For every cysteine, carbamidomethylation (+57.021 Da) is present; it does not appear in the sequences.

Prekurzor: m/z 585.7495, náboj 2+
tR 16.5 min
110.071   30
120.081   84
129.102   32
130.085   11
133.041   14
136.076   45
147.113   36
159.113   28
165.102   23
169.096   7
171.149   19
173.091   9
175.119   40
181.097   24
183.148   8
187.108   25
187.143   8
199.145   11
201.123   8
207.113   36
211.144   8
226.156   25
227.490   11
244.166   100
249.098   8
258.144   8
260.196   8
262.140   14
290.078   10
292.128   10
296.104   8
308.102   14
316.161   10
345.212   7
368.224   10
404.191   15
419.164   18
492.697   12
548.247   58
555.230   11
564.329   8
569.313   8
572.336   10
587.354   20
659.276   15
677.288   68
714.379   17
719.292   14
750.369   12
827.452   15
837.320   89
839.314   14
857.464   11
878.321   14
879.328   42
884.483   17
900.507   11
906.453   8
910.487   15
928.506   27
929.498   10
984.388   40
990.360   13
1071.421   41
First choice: VSFCEGSCPK 99%
Modifications: only the fixed ones | Mass error: -0.1 ppm | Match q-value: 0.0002 | Taxon: Bos taurus | Measured neutral mass: 1169.484 Da
Peak assignments: y2 at 244.166, y7 at 837.320, Imm-F at 120.081, y6 at 677.288, y5 at 548.247, y9 at 1071.421, y8 at 984.388, y1 at 147.113, y1-H2O at 129.102, a2 at 159.113, y2-H2O at 226.156, b2 at 187.108, y7++ at 419.164, y6-H2O at 659.276, y3 at 404.191, Imm-C(cam) at 133.041, y8++ at 492.697, y1-NH3 at 130.085, b3-H2O at 316.161, int. CE at 290.078, b2-H2O at 169.096

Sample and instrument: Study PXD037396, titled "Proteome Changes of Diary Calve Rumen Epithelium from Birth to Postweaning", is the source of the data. The sample was sourced from Bos taurus. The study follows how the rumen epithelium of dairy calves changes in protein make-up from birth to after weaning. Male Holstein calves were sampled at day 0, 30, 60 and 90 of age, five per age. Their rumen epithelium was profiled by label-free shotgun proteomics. Experimental condition: strain: Holstein; material: rumen epithelium. Protein digestion was performed with trypsin. The instrument in this experiment was Q Exactive HF; ions were fragmented by HCD.